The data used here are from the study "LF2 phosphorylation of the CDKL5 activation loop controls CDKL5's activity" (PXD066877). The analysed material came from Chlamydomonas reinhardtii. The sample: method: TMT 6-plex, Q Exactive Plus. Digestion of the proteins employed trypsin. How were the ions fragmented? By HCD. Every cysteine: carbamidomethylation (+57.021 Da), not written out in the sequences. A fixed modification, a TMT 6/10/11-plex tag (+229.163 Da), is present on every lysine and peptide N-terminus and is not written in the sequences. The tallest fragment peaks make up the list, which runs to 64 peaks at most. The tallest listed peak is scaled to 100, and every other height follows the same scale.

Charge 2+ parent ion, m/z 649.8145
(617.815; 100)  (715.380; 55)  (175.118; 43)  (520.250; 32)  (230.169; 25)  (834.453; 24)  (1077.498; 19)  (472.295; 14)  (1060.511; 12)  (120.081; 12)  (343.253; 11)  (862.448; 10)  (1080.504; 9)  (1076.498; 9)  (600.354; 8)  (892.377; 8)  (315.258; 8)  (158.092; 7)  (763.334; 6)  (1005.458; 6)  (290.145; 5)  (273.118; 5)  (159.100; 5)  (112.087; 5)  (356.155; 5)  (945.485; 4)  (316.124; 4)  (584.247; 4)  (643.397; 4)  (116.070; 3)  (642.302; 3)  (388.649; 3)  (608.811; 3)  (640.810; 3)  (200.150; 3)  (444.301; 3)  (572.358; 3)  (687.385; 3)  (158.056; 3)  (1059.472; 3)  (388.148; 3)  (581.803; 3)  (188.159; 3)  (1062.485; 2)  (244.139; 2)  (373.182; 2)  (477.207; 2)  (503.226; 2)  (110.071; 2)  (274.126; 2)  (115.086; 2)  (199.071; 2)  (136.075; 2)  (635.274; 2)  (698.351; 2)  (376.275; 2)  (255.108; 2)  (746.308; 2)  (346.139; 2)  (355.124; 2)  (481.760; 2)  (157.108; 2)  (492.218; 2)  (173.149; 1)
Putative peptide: LEQDFM[Oxidation]DR
Confidence in the match: confident, 99%
Calculated monoisotopic mass: 1297.6175 Da
Matched intensity: 78%
Bonds covered: 7 of 7
Taxon: Chlamydomonas reinhardtii
Residues whose order the peaks leave open: none
Assignments:
ion	m/z
imm(R-NH3)	112.087
imm(F)	120.081
y1-H2O	157.108
y1-NH3	158.092
y1	175.118
cleaved tag	230.169
y2-NH3	273.118
y2	290.145
a1	315.258
b1	343.253
y3-CH4SO	373.182
a2	444.301
b2	472.295
y4-CH4SO	520.250
a3	572.358
y4	584.247
b3	600.354
p-CH4SO++	617.815
y5-CH4SO	635.274
p-H2O++	640.810
a4	687.385
b4-NH3	698.351
b4	715.380
y6-CH4SO	763.334
a5	834.453
b5	862.448
y7-CH4SO	892.377
b6-CH4SO	945.485
b7-CH4SO	1060.511